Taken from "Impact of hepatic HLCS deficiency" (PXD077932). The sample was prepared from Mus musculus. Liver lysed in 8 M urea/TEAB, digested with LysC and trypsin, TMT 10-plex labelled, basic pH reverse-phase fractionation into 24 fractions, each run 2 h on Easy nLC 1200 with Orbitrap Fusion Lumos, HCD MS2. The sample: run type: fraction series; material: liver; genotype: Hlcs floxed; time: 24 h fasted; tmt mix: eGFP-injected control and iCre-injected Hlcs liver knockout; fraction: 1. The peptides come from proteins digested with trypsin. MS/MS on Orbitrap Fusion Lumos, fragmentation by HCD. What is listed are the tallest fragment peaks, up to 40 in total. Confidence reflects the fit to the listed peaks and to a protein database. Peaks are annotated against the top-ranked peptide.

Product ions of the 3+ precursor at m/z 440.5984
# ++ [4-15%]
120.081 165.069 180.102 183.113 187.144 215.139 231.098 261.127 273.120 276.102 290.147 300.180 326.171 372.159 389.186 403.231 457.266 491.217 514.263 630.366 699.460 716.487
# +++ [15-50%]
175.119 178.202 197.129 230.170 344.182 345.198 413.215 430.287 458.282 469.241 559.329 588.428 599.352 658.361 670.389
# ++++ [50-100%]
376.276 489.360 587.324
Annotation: y1 +K[TMT6plex] 376.28 | y2 +L 489.36 | y3 +V 588.43 | y4 +Q 716.49 | b2 +IT 215.14 | b3 +E 344.18 | b4 +L 457.27 | y4-17 699.46 | b2-18 197.13 | b3-18 326.17 | a2 187.14 | int(LM[Oxidation]Q) 389.19 | int(TELM[Oxidation]) 491.22 | intact tag 230.17
Assignment: ITELM[Oxidation]QVLK[TMT6plex], probability 99%
Theoretical neutral mass: 1318.7733 Da | Precursor mass error: +0.0 ppm | Intensity explained: 38% | Cleavages seen: 7 of 8 | Protein match: ATP-binding cassette sub-family D member 3 (Abcd3, P55096) | Protein positions: 391-399 | Taxon: Mus musculus | Precursor neutral mass: 1318.773 Da | Order not fixed by the main ion series: I1-T2